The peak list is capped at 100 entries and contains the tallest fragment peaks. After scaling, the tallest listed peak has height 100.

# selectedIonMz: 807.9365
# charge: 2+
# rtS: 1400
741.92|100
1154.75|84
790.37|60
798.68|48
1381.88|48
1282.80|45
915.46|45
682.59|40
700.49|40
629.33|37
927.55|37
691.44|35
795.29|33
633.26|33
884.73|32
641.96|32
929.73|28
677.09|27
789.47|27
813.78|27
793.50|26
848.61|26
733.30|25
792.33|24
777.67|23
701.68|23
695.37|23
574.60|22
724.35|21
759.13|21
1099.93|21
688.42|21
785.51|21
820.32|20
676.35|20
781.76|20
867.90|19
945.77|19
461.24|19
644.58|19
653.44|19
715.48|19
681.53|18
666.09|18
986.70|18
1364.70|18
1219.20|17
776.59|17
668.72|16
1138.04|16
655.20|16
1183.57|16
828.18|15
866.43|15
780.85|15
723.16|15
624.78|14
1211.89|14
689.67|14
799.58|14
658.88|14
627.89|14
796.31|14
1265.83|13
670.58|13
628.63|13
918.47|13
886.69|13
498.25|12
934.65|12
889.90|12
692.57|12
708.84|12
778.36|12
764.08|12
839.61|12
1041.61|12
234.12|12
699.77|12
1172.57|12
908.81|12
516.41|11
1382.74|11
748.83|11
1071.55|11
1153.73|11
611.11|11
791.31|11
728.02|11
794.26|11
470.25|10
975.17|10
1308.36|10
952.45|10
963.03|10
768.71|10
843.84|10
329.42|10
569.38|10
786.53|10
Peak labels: 234.12 = y2 | 461.24 = y5 | 498.25 = b5-H2O | 516.41 = b5 | 629.33 = b6 | 641.96 = b13^2+ | 688.42 = y7 | 691.44 = b14^2+ | 700.49 = b7 | 701.68 = b7 13C | 715.48 = y14^2+ | 741.92 = b15^2+ | 798.68 = prec-H2O^2+ | 915.46 = y9 | 927.55 = b9 | 986.70 = y10 | 1041.61 = b10 | 1154.75 = b11 | 1282.80 = b13 | 1381.88 = b14 | 1382.74 = b14 13C
Possible peptides:
#1 ANSDKIALNNIGAVTN (firm, 99%)
PTMs: none; Theoretical neutral mass: 1613.8373 Da; Precursor error: +13.1 ppm; Share of listed intensity explained: 34%; Protein match: Pyruvate dehydrogenase (pdhB, Q4AAL7); Protein positions: 2-17; Measured neutral mass: 1613.858 Da; Cleavage: one end was not made by the enzyme; Order not fixed by the main ion series: A1-N2, S3-K5, L8-N9, G12-A13

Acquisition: Organisms in this study: Mesomycoplasma hyopneumoniae J and Mesomycoplasma hyopneumoniae 7448. Experimental condition: strain: 7448; treatment: control (no stress). Digestion of the proteins employed trypsin. Spectra were acquired by CID fragmentation; the instrument was LTQ Orbitrap Elite. Fragment m/z values are accurate only to about 0.5.